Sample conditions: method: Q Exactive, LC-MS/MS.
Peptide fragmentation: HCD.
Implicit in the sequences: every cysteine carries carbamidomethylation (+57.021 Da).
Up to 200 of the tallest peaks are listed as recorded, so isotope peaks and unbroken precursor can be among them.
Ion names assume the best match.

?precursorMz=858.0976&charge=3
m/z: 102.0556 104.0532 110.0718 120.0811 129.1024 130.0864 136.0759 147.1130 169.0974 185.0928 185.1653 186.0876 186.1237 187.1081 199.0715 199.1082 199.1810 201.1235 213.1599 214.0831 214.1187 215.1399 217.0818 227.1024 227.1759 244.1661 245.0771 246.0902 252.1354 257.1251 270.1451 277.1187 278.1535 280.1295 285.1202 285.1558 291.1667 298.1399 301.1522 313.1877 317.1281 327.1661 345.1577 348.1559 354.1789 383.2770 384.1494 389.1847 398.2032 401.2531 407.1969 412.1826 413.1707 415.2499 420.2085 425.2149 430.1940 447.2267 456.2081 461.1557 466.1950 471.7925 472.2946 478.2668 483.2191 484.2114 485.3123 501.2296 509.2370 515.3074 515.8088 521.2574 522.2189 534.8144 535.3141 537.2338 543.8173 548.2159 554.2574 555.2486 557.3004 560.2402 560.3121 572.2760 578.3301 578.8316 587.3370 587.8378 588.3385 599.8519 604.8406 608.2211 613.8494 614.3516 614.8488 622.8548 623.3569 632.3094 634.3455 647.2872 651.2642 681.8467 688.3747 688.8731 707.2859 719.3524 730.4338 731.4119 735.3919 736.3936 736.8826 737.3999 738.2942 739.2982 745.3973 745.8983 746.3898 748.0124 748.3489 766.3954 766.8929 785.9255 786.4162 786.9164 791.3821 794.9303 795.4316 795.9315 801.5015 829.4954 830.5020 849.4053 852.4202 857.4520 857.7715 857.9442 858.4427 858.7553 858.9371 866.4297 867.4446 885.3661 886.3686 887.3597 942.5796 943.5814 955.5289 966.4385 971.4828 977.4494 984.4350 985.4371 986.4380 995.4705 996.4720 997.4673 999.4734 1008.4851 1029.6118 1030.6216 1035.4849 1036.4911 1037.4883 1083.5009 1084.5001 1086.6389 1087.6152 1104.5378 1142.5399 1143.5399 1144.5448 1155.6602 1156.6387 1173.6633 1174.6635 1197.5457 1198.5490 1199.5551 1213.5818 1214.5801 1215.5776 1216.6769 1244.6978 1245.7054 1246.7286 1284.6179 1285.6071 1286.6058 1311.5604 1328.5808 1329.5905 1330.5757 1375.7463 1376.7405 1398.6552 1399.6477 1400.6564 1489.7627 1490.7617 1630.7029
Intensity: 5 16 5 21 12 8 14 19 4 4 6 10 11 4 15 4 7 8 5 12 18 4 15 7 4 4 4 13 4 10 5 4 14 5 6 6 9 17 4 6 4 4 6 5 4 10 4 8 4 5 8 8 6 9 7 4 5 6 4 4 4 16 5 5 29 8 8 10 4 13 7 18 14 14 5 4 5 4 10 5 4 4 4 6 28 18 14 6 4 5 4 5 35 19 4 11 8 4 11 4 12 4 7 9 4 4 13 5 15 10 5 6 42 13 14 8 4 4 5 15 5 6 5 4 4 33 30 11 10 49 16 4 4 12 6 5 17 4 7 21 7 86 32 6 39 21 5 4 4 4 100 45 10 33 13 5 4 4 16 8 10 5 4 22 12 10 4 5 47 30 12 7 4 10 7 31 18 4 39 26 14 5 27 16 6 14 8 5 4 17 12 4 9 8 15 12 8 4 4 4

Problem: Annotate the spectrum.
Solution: 102.06 -> immonium E, 104.05 -> immonium M, 120.08 -> immonium F, 129.10 -> y1-18, 130.09 -> y1-17, 136.08 -> immonium Y, 147.11 -> y1, 185.09 -> internal PS, 185.17 -> internal VL-28, 186.12 -> internal NV-28, 199.07 -> internal SE-18, 199.18 -> a2, 201.12 -> internal LS, 213.16 -> internal VL, 214.12 -> internal NV, 217.08 -> internal SE, 227.18 -> b2, 245.08 -> internal ED, 246.09 -> internal MN, 278.15 -> y2, 313.19 -> internal NVV, 317.13 -> y5-18^2, 345.16 -> internal MNV, 348.16 -> internal PSY, 383.28 -> b3, 389.18 -> y3-18, 407.20 -> y3, 415.25 -> b7^2, 447.23 -> internal PSYV, 471.79 -> b8^2, 472.29 -> b8^2 M+1, 484.21 -> y8-17^2, 515.31 -> b9^2, 515.81 -> b9^2 M+1, 522.22 -> y4, 534.81 -> b10-18^2, 535.31 -> b10-18^2 M+1, 543.82 -> b10^2, 560.31 -> internal PSYVL, 578.33 -> b11-18^2, 578.83 -> b11-18^2 M+1, 587.34 -> b11^2, 587.84 -> b11^2 M+1, 588.34 -> b11^2 M+2, 613.85 -> b12-18^2, 614.35 -> b12-18^2 M+1, 614.85 -> b12-18^2 M+2, 622.85 -> b12^2, 623.36 -> b12^2 M+1, 651.26 -> y5, 688.37 -> b13^2, 688.87 -> b13^2 M+1, 730.43 -> b6, 736.88 -> b14-17^2, 738.29 -> y6, 739.30 -> y6 M+1, 745.40 -> b14^2, 745.90 -> b14^2 M+1, 785.93 -> b15-18^2, 786.42 -> b15-17^2, 786.92 -> b15-17^2 M+1, 794.93 -> b15^2, 795.43 -> b15^2 M+1, 795.93 -> b15^2 M+2, 801.50 -> a7, 829.50 -> b7, 830.50 -> b7 M+1, 852.42 -> precursor-17^3, 885.37 -> y7, 886.37 -> y7 M+1, 942.58 -> b8, 943.58 -> b8 M+1, 984.44 -> y8, 985.44 -> y8 M+1, 986.44 -> y8 M+2, 1029.61 -> b9, 1030.62 -> b9 M+1, 1083.50 -> y9, 1084.50 -> y9 M+1, 1086.64 -> b10, 1155.66 -> b11-18, 1156.64 -> b11-17, 1173.66 -> b11, 1174.66 -> b11 M+1, 1197.55 -> y10, 1198.55 -> y10 M+1, 1199.56 -> y10 M+2, 1213.58 -> b22^2, 1244.70 -> b12, 1245.71 -> b12 M+1, 1311.56 -> y11-17, 1328.58 -> y11, 1329.59 -> y11 M+1, 1375.75 -> b13, 1376.74 -> b13 M+1, 1630.70 -> y15

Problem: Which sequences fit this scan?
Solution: LLRPSYVLSGSAMNVVFSEDEMK (confidence 99%)